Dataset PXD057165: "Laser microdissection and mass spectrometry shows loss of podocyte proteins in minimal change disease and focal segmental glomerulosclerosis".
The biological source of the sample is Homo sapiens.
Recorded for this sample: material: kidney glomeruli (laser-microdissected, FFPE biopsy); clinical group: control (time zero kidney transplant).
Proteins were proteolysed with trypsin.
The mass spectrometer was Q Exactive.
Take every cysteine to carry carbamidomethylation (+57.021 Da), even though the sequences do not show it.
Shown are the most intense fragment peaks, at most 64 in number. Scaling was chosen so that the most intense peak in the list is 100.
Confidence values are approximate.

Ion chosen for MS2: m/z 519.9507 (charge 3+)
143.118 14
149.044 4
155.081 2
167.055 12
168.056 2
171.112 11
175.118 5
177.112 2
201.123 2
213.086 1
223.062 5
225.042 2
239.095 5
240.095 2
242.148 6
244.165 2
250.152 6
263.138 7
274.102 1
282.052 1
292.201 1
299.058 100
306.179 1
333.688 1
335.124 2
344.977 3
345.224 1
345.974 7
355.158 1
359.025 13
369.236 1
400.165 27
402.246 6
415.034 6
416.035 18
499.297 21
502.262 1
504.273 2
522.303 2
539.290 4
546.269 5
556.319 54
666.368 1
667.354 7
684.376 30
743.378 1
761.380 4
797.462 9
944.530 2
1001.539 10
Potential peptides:
1. GLASDLGFLQGPGAVR | 99%
Molecular formula: C69H112N20O21
Calculated monoisotopic mass: 1556.8311 Da
Explained intensity: 44%
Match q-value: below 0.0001
Precursor neutral mass: 1556.830 Da
Interpreted peaks: y1 = 175.118, y3 = 345.224, y4 = 402.246, y5 = 499.297, y5²⁺ = 250.152, y6 = 556.319, y7 = 684.376, y8 = 797.462, y9 = 944.530, y10 = 1001.539, b2 = 171.112, b3 = 242.148, b8 = 761.380, y7-NH3 = 667.354, b8-H2O = 743.378, a2 = 143.118, GP internal = 155.081, ASD internal = 274.102